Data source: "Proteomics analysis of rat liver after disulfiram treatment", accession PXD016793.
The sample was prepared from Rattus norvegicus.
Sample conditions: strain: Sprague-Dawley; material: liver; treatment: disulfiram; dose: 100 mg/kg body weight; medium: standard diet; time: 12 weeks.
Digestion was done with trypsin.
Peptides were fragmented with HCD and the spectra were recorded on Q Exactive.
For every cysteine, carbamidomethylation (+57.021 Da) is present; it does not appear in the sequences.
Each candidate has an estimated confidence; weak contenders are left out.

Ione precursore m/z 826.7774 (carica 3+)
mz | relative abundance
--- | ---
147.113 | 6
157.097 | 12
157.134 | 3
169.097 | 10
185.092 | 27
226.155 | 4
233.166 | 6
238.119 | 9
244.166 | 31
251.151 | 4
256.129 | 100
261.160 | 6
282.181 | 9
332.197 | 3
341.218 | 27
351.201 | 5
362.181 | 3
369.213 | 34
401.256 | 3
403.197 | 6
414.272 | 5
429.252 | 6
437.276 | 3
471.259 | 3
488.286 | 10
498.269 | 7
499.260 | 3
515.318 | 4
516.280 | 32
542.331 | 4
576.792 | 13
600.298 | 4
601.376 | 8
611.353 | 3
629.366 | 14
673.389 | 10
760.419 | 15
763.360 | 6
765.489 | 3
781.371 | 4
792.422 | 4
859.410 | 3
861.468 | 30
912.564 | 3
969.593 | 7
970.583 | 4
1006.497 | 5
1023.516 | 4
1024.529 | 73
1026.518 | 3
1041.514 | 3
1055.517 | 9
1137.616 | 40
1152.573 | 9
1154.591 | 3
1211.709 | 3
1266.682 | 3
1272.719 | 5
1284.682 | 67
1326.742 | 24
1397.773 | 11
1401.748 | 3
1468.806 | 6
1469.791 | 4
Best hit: VIRPLSVFGLEDPPGGHGEVQFK 0.90
Modifications: none
Elemental formula: C114H176N30O32
Intensity explained: 10%
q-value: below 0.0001
Protein match: Acyl-CoA dehydrogenase family, member 10 (Acad10, A0ABZ3NNP8)
Organism: Rattus norvegicus
Order taken from the database: V1-V7, L10-E11, P14-E19, V20-F22
Annotation: y1 = 147.113; y4++ = 261.160; y11++ = 576.792; b7 = 765.489; b8 = 912.564; b9 = 969.593; y10 = 1055.517; y11 = 1152.573; b11 = 1211.709; b12 = 1326.742